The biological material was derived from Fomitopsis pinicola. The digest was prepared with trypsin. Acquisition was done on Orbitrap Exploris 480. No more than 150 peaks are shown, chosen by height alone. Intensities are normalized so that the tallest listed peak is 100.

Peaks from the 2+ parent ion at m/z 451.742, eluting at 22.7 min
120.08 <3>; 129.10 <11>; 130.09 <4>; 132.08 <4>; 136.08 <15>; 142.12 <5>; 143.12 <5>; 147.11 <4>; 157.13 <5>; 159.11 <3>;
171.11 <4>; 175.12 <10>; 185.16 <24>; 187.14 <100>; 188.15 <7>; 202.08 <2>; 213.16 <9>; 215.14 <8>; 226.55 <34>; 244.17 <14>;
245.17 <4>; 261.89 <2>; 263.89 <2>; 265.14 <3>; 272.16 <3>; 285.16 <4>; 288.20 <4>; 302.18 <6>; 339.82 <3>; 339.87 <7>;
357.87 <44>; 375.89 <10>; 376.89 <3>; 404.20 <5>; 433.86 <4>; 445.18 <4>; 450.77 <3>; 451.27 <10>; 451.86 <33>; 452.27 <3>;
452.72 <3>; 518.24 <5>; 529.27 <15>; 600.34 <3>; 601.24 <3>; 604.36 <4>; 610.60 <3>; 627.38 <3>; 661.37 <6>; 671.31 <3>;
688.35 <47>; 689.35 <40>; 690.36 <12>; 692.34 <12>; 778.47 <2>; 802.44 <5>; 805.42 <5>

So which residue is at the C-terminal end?
The residue is lysine (K).

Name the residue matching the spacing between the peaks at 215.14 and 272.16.
The gap amounts to 57.02; the matching residue is glycine (G) at residue mass 57.02.

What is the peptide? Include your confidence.
TIGINC[+57.0215]PK
Estimated probability: 0.99

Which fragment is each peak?
147.11 is y1; 244.17 is y2; 404.20 is y3; 518.24 is y4; 688.35 is y6; 215.14 is b2; 272.16 is b3; 129.10 is y1-18; 130.09 is y1-17; 671.31 is y6-17; 187.14 is a2; 143.12 is int IG-28; 171.11 is int IG; 285.16 is int GIN; 188.15 is a2 iso1; 245.17 is y2 iso1; 689.35 is y6 iso1; 690.36 is y6 iso2